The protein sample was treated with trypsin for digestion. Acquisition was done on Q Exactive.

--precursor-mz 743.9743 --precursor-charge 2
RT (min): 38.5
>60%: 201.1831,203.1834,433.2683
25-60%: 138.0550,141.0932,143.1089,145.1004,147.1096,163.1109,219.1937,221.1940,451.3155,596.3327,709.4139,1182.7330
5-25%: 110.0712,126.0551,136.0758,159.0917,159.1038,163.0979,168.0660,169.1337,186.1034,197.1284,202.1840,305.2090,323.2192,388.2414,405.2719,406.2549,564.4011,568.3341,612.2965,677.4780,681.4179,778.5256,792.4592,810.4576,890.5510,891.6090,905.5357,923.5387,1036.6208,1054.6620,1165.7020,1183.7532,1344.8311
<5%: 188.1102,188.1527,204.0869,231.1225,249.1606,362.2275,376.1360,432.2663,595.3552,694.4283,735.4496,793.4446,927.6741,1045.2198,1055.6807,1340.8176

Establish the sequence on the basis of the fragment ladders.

The precursor has m/z 743.9743 and charge 2+, which gives a neutral mass of 1485.934 Da.

Here is the y series, read from the C-terminus and starting from water plus a proton (19.018):
y1 451.3155: +432.2977 = K(+304.21)
y2 564.4011: +113.0856 = L/I
y3 677.4780: +113.0769 = L/I
y4 778.5256: +101.0476 = T
y5 891.6090: +113.0834 = L/I
y6 1054.6620: +163.0530 = Y
Whole peptide (MH+) minus the last y ion: 432.28 = Q with the terminal +304.21

Reading the b ions from the N-terminus, with a proton (1.007) as the start:
b1 433.2683: +432.2610 = Q with the terminal +304.21
b2 596.3327: +163.0644 = Y
b3 709.4139: +113.0812 = L/I
b4 810.4576: +101.0437 = T
b5 923.5387: +113.0811 = L/I
b6 1036.6208: +113.0821 = L/I
End of the b ladder to MH+ - H2O: 432.31 = K(+304.21)

[iTRAQ8plex]-QYLTLLK[iTRAQ8plex] is the matched peptide, and its calculated mass is 1485.938 Da. The masses do not tell L from I, so that choice is not read from the ladders.

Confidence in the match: 0.99
Identified fragments:
433.2683,b1+
451.3155,y1+
596.3327,b2+
709.4139,b3+
305.2090,whole tag
564.4011,y2+
792.4592,b4-H2O+
1054.6620,y6+
810.4576,b4+
1036.6208,b6+
923.5387,b5+
568.3341,a2+
677.4780,y3+
405.2719,a1+
136.0758,immonium Y
891.6090,y5+
778.5256,y4+
905.5357,b5-H2O+
681.4179,a3+
735.4496,parent-NH3++
793.4446,b4-NH3+